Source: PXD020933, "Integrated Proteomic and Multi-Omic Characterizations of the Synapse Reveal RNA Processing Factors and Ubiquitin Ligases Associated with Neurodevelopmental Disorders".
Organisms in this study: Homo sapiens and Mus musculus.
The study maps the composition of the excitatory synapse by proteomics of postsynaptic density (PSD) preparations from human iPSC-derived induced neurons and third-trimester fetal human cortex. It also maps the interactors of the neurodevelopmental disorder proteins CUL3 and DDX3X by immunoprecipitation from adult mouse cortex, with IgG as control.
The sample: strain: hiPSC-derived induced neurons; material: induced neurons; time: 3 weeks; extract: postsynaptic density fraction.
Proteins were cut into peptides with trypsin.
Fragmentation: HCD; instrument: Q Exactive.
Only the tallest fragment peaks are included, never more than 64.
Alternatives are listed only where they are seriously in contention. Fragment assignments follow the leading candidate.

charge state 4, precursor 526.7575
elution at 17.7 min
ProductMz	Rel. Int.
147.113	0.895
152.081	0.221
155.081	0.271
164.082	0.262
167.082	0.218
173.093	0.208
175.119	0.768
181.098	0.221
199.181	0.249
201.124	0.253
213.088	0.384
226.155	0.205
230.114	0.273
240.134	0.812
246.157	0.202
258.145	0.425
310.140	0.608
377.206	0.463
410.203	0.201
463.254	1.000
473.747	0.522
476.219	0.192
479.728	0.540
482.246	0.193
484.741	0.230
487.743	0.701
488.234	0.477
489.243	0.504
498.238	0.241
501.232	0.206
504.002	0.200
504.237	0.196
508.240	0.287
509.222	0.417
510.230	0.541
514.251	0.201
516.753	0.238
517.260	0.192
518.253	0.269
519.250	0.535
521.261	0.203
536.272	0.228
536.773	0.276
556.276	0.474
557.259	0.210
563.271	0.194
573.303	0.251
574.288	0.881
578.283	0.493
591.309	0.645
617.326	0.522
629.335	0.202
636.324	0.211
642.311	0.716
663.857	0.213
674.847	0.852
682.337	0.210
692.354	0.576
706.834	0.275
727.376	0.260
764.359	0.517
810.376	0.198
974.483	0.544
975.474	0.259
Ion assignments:
147.113,y1
258.145,y2-NH3
310.140,int PPD
463.254,y4
487.743,b9²⁺
508.240,y9-H2O²⁺
536.272,b10²⁺
536.773,b10²⁺ iso1
557.259,y10-NH3²⁺
573.303,y5-H2O
574.288,y5-NH3
591.309,y5
642.311,b12²⁺
692.354,y6
706.834,b13²⁺
974.483,b9
Putative IDs:
1. SSEKEGKDIPPDETQSTQK	probable
Theoretical neutral mass: 2102.9968 Da
Precursor mass error: +2.0 ppm
Backbone bonds with an ion: 7 of 18
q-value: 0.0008
Precursor neutral mass: 2103.001 Da
Stretches of unproven order: S1-I9, P11-D12, S16-Q18